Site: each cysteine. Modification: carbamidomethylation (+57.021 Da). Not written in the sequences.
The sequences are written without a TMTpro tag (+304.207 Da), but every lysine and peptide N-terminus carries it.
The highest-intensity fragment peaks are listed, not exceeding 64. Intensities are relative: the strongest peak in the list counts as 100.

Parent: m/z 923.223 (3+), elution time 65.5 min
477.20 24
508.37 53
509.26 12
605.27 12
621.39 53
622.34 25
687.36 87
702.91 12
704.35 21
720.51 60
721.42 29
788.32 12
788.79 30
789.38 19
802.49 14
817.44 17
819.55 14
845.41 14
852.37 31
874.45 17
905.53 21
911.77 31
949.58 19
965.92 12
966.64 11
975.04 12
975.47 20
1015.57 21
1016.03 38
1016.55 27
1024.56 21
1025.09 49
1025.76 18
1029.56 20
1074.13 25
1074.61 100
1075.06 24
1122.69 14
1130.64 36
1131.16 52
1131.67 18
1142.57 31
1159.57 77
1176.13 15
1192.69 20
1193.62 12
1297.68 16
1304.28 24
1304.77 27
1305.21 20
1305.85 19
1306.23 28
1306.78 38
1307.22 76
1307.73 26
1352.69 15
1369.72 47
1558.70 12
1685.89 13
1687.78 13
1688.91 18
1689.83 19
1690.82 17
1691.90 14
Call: LVKPANTAGDNGTTVVIGK, confident
Mods: only the fixed ones
Calculated monoisotopic mass: 2766.6425 Da
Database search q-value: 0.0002
Protein match: Putative membrane protein (KY5_2045, A0A291Q6F1)
Fragment assignments:
1074.61: b16²⁺
1159.57: b18²⁺
720.51: y4
508.37: y2
621.39: y3
1131.16: b17²⁺
788.79: b10²⁺
721.42: y4 iso1
622.34: y3 iso1
1024.56: b15²⁺
1015.57: b15-H2O²⁺
975.47: b14²⁺
1192.69: y9
949.58: b3
874.45: b12²⁺
1176.13: y18²⁺
802.49: y5-NH3
819.55: y5
845.41: b11²⁺
1193.62: y9 iso1
509.26: y2 iso1

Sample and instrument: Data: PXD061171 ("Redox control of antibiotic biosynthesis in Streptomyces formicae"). The sample analysed here came from Streptomyces formicae. Experimental condition: material: whole-cell biomass; medium: SFM agar; time: 5 days growth. Proteins were digested with trypsin. For these measurements the instrument was Orbitrap Eclipse and fragmentation was done by CID. Fragment tolerance: 0.5 m/z.